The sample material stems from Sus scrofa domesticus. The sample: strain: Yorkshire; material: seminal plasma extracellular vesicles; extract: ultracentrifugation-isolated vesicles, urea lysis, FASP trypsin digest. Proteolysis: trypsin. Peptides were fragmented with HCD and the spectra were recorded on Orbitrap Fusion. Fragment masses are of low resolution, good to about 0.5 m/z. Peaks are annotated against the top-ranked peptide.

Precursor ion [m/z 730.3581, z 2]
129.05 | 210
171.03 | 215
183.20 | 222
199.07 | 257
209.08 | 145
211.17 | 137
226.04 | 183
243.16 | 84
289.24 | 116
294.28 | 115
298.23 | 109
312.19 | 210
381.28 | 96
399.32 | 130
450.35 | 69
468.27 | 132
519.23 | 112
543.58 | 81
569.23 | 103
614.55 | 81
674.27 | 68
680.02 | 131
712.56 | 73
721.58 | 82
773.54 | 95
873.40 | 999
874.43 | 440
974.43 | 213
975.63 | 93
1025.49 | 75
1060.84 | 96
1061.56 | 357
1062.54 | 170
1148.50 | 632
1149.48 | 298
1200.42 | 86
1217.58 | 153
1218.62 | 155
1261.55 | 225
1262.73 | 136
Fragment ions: 289.24 y3 +GGR, 519.23 y5 +TE, 873.40 y8 +PQE, 974.43 y9 +T, 1061.56 y10 +S, 1148.50 y11 +S, 1261.55 y12 +L, 680.02 y13 2+ +P, 199.07 b2 +TP, 312.19 b3 +L, 399.32 b4 +S, 381.28 b4-H2O, 468.27 b5-H2O, 569.23 b6-H2O, 1025.49 b10-NH3, 171.03 a2, 721.58 prec-H2O 2+, 874.43 y8 iso1, 975.63 y9 iso1, 1062.54 y10 iso1, 1149.48 y11 iso1, 1262.73 y12 iso1
Candidates:
1) TPLSSTPQETEGGR 99%
Formula: C59H98N18O25
Calculated mass: 1458.6951 Da
Error: +4.5 ppm
Bonds covered: 8 of 13
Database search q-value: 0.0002